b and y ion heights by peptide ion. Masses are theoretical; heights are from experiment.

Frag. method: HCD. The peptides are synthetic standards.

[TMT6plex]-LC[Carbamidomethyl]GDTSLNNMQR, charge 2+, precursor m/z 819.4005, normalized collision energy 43
* 175.119 -> 1000 "y1"
* 303.178 -> 200 "y2"
* 343.254 -> 670 "b1"
* 434.218 -> 190 "y3"
* 503.285 -> 290 "b2"
* 548.261 -> 140 "y4"
* 560.306 -> 110 "b3"
* 662.304 -> 130 "y5"
* 675.333 -> 740 "b4"
* 775.388 -> 100 "y6"
* 776.381 -> 280 "b5"
* 862.420 -> 130 "y7"
* 863.413 -> 470 "b6"
* 963.468 -> 500 "y8"
* 976.497 -> 140 "b7"
* 1078.495 -> 30 "y9"
* 1090.540 -> 140 "b8"
* 1135.516 -> 80 "y10"
* 1204.583 -> 80 "b9"
* 1295.547 -> 140 "y11"
* 1335.623 -> 10 "b10"

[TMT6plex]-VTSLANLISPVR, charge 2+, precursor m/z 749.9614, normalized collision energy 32
* 175.119 -> 350 "y1"
* 329.239 -> 720 "b1"
* 371.240 -> 120 "y3"
* 430.286 -> 230 "b2"
* 458.272 -> 190 "y4"
* 517.318 -> 180 "b3"
* 571.356 -> 80 "y5"
* 630.402 -> 200 "b4"
* 684.440 -> 40 "y6"
* 701.440 -> 180 "b5"
* 798.483 -> 140 "y7"
* 815.482 -> 290 "b6"
* 869.520 -> 230 "y8"
* 928.567 -> 390 "b7"
* 982.604 -> 100 "y9"
* 1041.651 -> 390 "b8"
* 1069.636 -> 260 "y10"
* 1128.683 -> 310 "b9"
* 1170.684 -> 1000 "y11"
* 1324.804 -> 120 "b11"

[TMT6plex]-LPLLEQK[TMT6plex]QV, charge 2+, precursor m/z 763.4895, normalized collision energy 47
* 246.145 -> 10 "y2"
* 343.254 -> 1000 "b1"
* 440.307 -> 200 "b2"
* 553.391 -> 230 "b3"
* 603.403 -> 230 "y3"
* 666.475 -> 100 "b4"
* 731.461 -> 120 "y4"
* 795.518 -> 70 "b5"
* 860.504 -> 110 "y5"
* 923.576 -> 20 "b6"
* 973.588 -> 70 "y6"
* 1086.672 -> 30 "y7"
* 1183.725 -> 60 "y8"

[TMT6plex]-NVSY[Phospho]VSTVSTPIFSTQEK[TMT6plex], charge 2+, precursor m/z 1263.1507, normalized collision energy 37
* 344.213 -> 850 "b1"
* 376.276 -> 730 "y1"
* 443.282 -> 700 "b2"
* 505.318 -> 340 "y2"
* 530.314 -> 510 "b3"
* 633.377 -> 300 "y3"
* 734.425 -> 300 "y4"
* 773.343 -> 500 "b4"
* 821.457 -> 590 "y5"
* 872.412 -> 510 "b5"
* 959.444 -> 220 "b6"
* 968.525 -> 490 "y6"
* 1060.491 -> 110 "b7"
* 1081.609 -> 70 "y7"
* 1159.560 -> 230 "b8"
* 1178.662 -> 1000 "y8"
* 1246.592 -> 80 "b9"
* 1279.710 -> 170 "y9"
* 1366.742 -> 470 "y10"
* 1465.810 -> 120 "y11"
* 1566.858 -> 90 "y12"
* 1653.890 -> 140 "y13"

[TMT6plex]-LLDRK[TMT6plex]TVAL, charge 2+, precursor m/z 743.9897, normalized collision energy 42
* 132.102 -> 30 "y1"
* 203.139 -> 30 "y2"
* 343.254 -> 930 "b1"
* 364.237 -> 20 "b4++"
* 456.338 -> 240 "b2"
* 458.811 -> 740 "y6++"
* 516.324 -> 50 "y7++"
* 542.866 -> 70 "b5++"
* 571.365 -> 1000 "b3"
* 572.866 -> 50 "y8++"
* 593.390 -> 310 "b6++"
* 642.924 -> 260 "b7++"
* 678.442 -> 230 "b8++"
* 727.466 -> 240 "b4"
* 760.513 -> 250 "y5"
* 916.614 -> 300 "y6"
* 1031.641 -> 110 "y7"
* 1144.725 -> 110 "y8"
* 1284.840 -> 40 "b7"

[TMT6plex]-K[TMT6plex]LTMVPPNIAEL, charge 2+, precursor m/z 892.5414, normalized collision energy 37
* 132.102 -> 37 "y1"
* 261.145 -> 19 "y2"
* 332.182 -> 19 "y3"
* 564.864 -> 296 "b6++"
* 587.428 -> 315 "b1"
* 613.391 -> 37 "b7++"
* 670.412 -> 444 "b8++"
* 700.512 -> 167 "b2"
* 726.954 -> 130 "b9++"
* 753.414 -> 426 "y7"
* 762.473 -> 19 "b10++"
* 801.560 -> 389 "b3"
* 932.600 -> 1000 "b4"
* 1031.669 -> 1000 "b5"
* 1339.817 -> 37 "b8"

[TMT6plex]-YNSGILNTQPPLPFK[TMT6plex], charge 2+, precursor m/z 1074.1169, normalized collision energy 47
* 376.276 -> 890 "y1"
* 393.234 -> 620 "b1"
* 507.276 -> 450 "b2"
* 523.344 -> 220 "y2"
* 594.308 -> 350 "b3"
* 620.397 -> 850 "y3"
* 651.330 -> 1000 "b4"
* 733.481 -> 60 "y4"
* 764.414 -> 530 "b5"
* 830.534 -> 70 "y5"
* 877.498 -> 180 "b6"
* 927.586 -> 60 "y6"
* 991.541 -> 160 "b7"
* 1092.589 -> 40 "b8"
* 1220.647 -> 10 "b9"

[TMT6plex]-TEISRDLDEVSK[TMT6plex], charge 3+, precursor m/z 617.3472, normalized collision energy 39
* 331.218 -> 100 "b1"
* 376.276 -> 290 "y1"
* 408.742 -> 90 "b5++"
* 460.260 -> 310 "b2"
* 463.308 -> 710 "y2"
* 466.256 -> 330 "b6++"
* 522.798 -> 50 "b7++"
* 562.376 -> 300 "y3"
* 573.345 -> 240 "b3"
* 580.311 -> 1000 "b8++"
* 595.833 -> 30 "y8++"
* 639.349 -> 30 "y9++"
* 644.833 -> 200 "b9++"
* 660.377 -> 130 "b4"
* 691.419 -> 530 "y4"
* 694.367 -> 50 "b10++"
* 695.891 -> 120 "y10++"
* 737.883 -> 30 "b11++"
* 760.412 -> 60 "y11++"
* 806.446 -> 150 "y5"
* 919.530 -> 70 "y6"
* 931.505 -> 30 "b6"
* 1034.557 -> 50 "y7"
* 1159.616 -> 40 "b8"
* 1288.658 -> 30 "b9"

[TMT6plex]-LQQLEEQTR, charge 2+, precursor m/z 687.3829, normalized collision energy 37
* 175.119 -> 770 "y1"
* 276.167 -> 160 "y2"
* 343.254 -> 780 "b1"
* 404.225 -> 490 "y3"
* 471.313 -> 670 "b2"
* 533.268 -> 600 "y4"
* 599.371 -> 1000 "b3"
* 662.310 -> 200 "y5"
* 712.456 -> 590 "b4"
* 775.394 -> 300 "y6"
* 841.498 -> 790 "b5"
* 903.453 -> 300 "y7"
* 970.541 -> 550 "b6"
* 1031.512 -> 650 "y8"
* 1098.599 -> 200 "b7"

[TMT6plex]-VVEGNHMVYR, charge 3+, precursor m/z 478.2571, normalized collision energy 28
* 175.119 -> 230 "y1"
* 329.239 -> 170 "b1"
* 338.182 -> 200 "y2"
* 353.179 -> 540 "y5++"
* 410.200 -> 30 "y6++"
* 428.307 -> 220 "b2"
* 433.240 -> 650 "b6++"
* 437.251 -> 880 "y3"
* 438.711 -> 210 "y7++"
* 498.760 -> 160 "b7++"
* 503.232 -> 10 "y8++"
* 548.295 -> 80 "b8++"
* 552.766 -> 50 "y9++"
* 557.350 -> 320 "b3"
* 568.291 -> 1000 "y4"
* 614.371 -> 220 "b4"
* 629.826 -> 20 "b9++"
* 705.350 -> 120 "y5"
* 728.414 -> 720 "b5"
* 865.473 -> 20 "b6"
* 876.414 -> 20 "y7"
* 1005.457 -> 10 "y8"
* 1104.526 -> 20 "y9"

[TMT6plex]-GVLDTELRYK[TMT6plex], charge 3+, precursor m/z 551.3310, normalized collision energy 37
* 270.173 -> 10 "y2++"
* 287.192 -> 110 "b1"
* 348.224 -> 40 "y3++"
* 376.276 -> 300 "y1"
* 386.260 -> 250 "b2"
* 404.766 -> 900 "y4++"
* 469.287 -> 20 "y5++"
* 499.344 -> 180 "b3"
* 519.811 -> 1000 "y6++"
* 539.339 -> 500 "y2"
* 557.327 -> 100 "b8++"
* 577.324 -> 30 "y7++"
* 614.371 -> 880 "b4"
* 633.866 -> 40 "y8++"
* 683.401 -> 30 "y9++"
* 715.419 -> 140 "b5"
* 844.461 -> 320 "b6"
* 957.545 -> 30 "b7"
* 1153.641 -> 20 "y7"

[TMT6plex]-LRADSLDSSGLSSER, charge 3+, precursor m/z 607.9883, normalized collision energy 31
* 175.119 -> 240 "y1"
* 250.181 -> 40 "b2++"
* 285.700 -> 10 "b3++"
* 304.162 -> 10 "y2"
* 343.213 -> 1000 "b4++"
* 386.729 -> 100 "b5++"
* 391.194 -> 30 "y3"
* 443.271 -> 60 "b6++"
* 478.226 -> 130 "y4"
* 500.785 -> 970 "b7++"
* 544.301 -> 100 "b8++"
* 587.817 -> 100 "b9++"
* 591.310 -> 50 "y5"
* 616.328 -> 190 "b10++"
* 648.331 -> 170 "y6"
* 672.870 -> 150 "b11++"
* 685.419 -> 20 "b4"
* 716.386 -> 110 "b12++"
* 735.363 -> 140 "y7"
* 759.902 -> 60 "b13++"
* 772.451 -> 10 "b5"
* 822.395 -> 570 "y8"
* 824.423 -> 210 "b14++"
* 885.536 -> 20 "b6"
* 937.422 -> 160 "y9"
* 1000.562 -> 40 "b7"
* 1050.506 -> 40 "y10"
* 1087.594 -> 10 "b8"
* 1137.538 -> 360 "y11"
* 1231.648 -> 30 "b10"
* 1323.602 -> 20 "y13"

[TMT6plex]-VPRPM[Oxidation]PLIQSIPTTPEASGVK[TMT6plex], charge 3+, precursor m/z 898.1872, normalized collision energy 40
* 291.700 -> 10 "b3++"
* 329.239 -> 280 "b1"
* 376.276 -> 660 "y1"
* 413.744 -> 20 "b5++"
* 458.769 -> 100 "y7++"
* 462.270 -> 20 "b6++"
* 475.344 -> 170 "y2"
* 509.293 -> 20 "y8++"
* 518.812 -> 90 "b7++"
* 532.366 -> 430 "y3"
* 575.354 -> 100 "b8++"
* 582.393 -> 50 "b3"
* 619.398 -> 570 "y4"
* 639.384 -> 280 "b9++"
* 682.900 -> 350 "b10++"
* 690.435 -> 590 "y5"
* 739.442 -> 70 "b11++"
* 819.477 -> 200 "y6"
* 826.481 -> 20 "b5"
* 885.514 -> 20 "y15++"
* 916.530 -> 1000 "y7"
* 1017.578 -> 130 "y8"
* 1036.617 -> 30 "b7"
* 1037.582 -> 10 "b17++"
* 1118.625 -> 100 "y9"
* 1149.702 -> 40 "b8"
* 1215.678 -> 430 "y10"
* 1277.760 -> 20 "b9"
* 1328.762 -> 10 "y11"
* 1364.792 -> 70 "b10"
* 1415.794 -> 20 "y12"
* 1477.876 -> 30 "b11"

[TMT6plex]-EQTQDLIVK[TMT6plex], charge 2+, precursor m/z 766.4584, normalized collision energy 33
* 359.213 -> 380 "b1"
* 376.276 -> 670 "y1"
* 475.344 -> 700 "y2"
* 487.271 -> 310 "b2"
* 588.319 -> 160 "b3"
* 588.428 -> 230 "y3"
* 701.512 -> 710 "y4"
* 716.378 -> 210 "b4"
* 816.539 -> 170 "y5"
* 831.405 -> 1000 "b5"
* 1045.646 -> 240 "y7"
* 1057.573 -> 650 "b7"
* 1156.641 -> 410 "b8"
* 1173.704 -> 220 "y8"